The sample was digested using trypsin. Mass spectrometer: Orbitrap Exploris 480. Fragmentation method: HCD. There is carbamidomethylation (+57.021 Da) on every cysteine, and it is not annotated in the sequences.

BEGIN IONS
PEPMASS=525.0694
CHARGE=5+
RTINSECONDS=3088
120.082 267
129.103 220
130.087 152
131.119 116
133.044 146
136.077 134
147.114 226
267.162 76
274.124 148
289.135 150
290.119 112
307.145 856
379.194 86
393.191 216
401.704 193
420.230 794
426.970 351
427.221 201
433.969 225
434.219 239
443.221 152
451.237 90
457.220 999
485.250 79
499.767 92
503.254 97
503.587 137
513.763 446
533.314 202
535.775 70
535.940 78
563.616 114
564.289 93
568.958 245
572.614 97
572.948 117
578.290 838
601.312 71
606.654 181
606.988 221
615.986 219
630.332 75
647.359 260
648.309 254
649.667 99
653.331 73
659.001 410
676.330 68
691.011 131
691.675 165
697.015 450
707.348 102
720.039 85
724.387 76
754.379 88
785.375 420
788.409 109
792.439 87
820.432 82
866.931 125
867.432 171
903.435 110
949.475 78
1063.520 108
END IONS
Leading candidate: [Carbamyl]-ADRVYHQLMGHRPQLENLLCK
Conf.: more likely than not, 80%
Other possibilities: anything else (less likely, 20%)
Precursor neutral mass: 2620.311 Da
Ion assignments: {"y_1-H2O": 129.103, "y_1-NH3": 130.087, "imm. C(cam)": 133.044, "imm. Y": 136.077, "y_1": 147.114, "y_4(2+)": 267.162, "internal-LC": 274.124, "y_2-H2O": 289.135, "y_2-NH3": 290.119, "y_2": 307.145, "b_6(2+)": 393.191, "y_3": 420.230, "b_7(2+)": 457.220, "b_4": 485.250, "b_12(3+)": 503.254, "b_12(3+) 13C": 503.587, "b_8(2+)": 513.763, "y_4": 533.314, "b_14(3+)": 578.290, "b_15(3+)": 615.986, "y_5-NH3": 630.332, "y_5": 647.359, "b_5": 648.309, "b_16(3+)": 659.001, "b_11(2+)": 676.330, "b_17(3+)": 697.015, "y_12-NH3(2+)": 724.387, "b_12(2+)": 754.379, "b_6": 785.375, "b_14(2+)": 866.931, "b_14(2+) 13C": 867.432}